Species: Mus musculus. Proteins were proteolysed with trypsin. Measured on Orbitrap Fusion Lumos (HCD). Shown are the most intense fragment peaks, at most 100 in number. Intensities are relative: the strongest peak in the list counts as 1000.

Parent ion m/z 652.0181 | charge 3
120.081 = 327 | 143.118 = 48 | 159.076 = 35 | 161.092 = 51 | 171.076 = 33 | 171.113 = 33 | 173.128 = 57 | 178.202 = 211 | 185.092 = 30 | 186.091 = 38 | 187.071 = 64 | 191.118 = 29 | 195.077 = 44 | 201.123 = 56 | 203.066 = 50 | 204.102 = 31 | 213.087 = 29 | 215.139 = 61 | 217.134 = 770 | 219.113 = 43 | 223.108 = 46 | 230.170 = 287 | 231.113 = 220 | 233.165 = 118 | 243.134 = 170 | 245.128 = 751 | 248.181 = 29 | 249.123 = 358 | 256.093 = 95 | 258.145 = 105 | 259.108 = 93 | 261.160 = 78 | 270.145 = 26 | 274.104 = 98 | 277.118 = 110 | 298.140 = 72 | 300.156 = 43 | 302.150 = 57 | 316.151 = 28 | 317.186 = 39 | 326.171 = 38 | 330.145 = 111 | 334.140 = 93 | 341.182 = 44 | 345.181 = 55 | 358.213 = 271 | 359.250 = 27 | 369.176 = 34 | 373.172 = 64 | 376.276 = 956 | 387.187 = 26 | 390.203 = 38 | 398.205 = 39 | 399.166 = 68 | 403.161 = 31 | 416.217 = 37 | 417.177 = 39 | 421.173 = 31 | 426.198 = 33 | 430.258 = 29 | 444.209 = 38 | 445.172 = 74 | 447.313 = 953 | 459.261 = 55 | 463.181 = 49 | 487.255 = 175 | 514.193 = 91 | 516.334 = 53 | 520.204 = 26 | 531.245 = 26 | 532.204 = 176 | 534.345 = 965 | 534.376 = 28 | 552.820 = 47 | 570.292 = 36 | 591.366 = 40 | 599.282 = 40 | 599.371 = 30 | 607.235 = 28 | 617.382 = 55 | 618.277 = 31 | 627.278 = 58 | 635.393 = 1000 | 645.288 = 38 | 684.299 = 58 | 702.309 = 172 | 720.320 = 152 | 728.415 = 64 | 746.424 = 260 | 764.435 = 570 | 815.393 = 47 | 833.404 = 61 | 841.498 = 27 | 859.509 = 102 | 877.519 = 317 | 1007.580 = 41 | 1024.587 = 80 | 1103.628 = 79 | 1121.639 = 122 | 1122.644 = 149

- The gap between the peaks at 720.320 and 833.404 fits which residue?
  Gap: 113.084 | Match: leucine or isoleucine (L/I) | Residue mass: 113.084

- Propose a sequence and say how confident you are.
  * EFADSLGIPFLETSAK[+229.1629] (prob. 99%)

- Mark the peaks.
  - y_4, 635.393
- y_3, 534.345
- y_1, 376.276
- y_2, 447.313
- PF-CO internal, 217.134
- PF internal, 245.128
- y_5, 764.435
- a_2, 249.123
- F immonium, 120.081
- y_6, 877.519
- whole tag, 230.170
- IPF internal, 358.213
- b_5-H2O, 532.204
- PFLE internal, 487.255
- b_7-H2O, 702.309
- LE internal, 243.134
- b_7, 720.320
- y_8 13C, 1122.644
- y_8, 1121.639
- FL-CO internal, 233.165
- b_3-H2O, 330.145
- b_2, 277.118
- SLG internal, 258.145
- y_6-H2O, 859.509
- ADS internal, 274.104
- ADS-H2O internal, 256.093
- FAD internal, 334.140
- b_2-H2O, 259.108
- y_7, 1024.587
- y_8-H2O, 1103.628
- FL internal, 261.160
- b_4-H2O, 445.172
- DSL-H2O internal, 298.140
- AD internal, 187.071
- DSLG internal, 373.172
- b_8, 833.404
- LE-CO internal, 215.139
- SL-CO internal, 173.128
- SL internal, 201.123
- y_4-H2O, 617.382
- y_3-H2O, 516.334
- DS internal, 203.066
- b_4, 463.181
- LG-CO internal, 143.118
- b_8-H2O, 815.393
- FA internal, 219.113
- b_6-H2O, 645.288
- FLE internal, 390.203
- SA internal, 159.076
- LG internal, 171.113
- FADS internal, 421.173
- y_6-H2O^2+, 430.258
- FA-CO internal, 191.118
- DSL internal, 316.151
- y_1-NH3, 359.250
- ADSL internal, 387.187

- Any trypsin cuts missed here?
  It has none.

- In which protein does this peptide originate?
  Ras-related protein Rab-1A (Rab1a, P62821), residues 141 to 156.

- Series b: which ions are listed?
  b2, b4, b7 and b8.